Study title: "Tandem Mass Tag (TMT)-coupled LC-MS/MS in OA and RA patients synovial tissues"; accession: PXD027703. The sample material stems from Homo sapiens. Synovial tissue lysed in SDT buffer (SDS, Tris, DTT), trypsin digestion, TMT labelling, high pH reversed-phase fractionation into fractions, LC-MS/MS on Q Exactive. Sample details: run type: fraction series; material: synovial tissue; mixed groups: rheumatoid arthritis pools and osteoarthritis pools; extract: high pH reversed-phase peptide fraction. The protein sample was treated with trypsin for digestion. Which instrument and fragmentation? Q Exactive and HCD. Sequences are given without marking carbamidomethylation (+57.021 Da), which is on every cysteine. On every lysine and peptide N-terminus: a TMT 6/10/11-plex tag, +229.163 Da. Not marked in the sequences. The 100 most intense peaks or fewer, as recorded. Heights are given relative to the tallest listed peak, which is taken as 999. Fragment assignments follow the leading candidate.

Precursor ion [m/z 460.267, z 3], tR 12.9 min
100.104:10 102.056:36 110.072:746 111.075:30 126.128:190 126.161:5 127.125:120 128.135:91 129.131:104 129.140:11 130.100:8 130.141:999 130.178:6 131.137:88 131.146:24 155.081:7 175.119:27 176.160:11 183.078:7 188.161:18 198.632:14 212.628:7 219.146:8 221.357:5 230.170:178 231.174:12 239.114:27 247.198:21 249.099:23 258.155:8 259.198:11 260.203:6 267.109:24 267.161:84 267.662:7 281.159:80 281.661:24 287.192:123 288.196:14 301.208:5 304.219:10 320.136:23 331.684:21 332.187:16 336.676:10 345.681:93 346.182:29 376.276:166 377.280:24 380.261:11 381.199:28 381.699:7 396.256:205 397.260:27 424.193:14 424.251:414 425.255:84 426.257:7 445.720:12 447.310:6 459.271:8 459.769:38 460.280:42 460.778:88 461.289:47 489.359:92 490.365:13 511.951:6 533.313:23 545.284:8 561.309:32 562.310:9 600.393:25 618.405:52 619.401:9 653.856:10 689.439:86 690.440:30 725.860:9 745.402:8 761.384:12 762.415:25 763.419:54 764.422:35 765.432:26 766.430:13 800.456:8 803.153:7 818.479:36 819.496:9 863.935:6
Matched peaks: 376.28 = y1 +K, 489.36 = y2 +I, 618.41 = y3 +E, 689.44 = y4 +A, 818.48 = y5 +E, 287.19 = b1 +G, 424.25 = b2 +H, 212.63 = b2^2+, 561.31 = b3 +H, 281.16 = b3^2+, 345.68 = b4^2+ +E, 761.38 = b5 +A, 381.20 = b5^2+, 445.72 = b6^2+ +E, 600.39 = y3-18, 336.68 = b4-18^2+, 259.20 = a1, 396.26 = a2, 533.31 = a3, 239.11 = internal HE-28, 249.10 = internal HE-18, 267.11 = internal HE, 102.06 = imm E, 110.07 = imm H, 230.17 = intact tag, 126.13 = reporter, 127.13 = reporter, 128.14 = reporter, 129.13 = reporter, 129.14 = reporter, 130.14 = reporter, 131.14 = reporter, 131.15 = reporter, 111.08 = imm H isotope, 231.17 = intact tag isotope, 281.66 = b3^2+ isotope, 288.20 = b1 isotope, 346.18 = b4^2+ isotope, 377.28 = y1 isotope, 381.70 = b5^2+ isotope, 397.26 = a2 isotope, 425.26 = b2 isotope, 426.26 = b2 2nd isotope, 490.37 = y2 isotope, 562.31 = b3 isotope, 690.44 = y4 isotope
Best hit: GHHEAEIK
Match confidence: toss-up
Alternative assignments: GHHEAELK - toss-up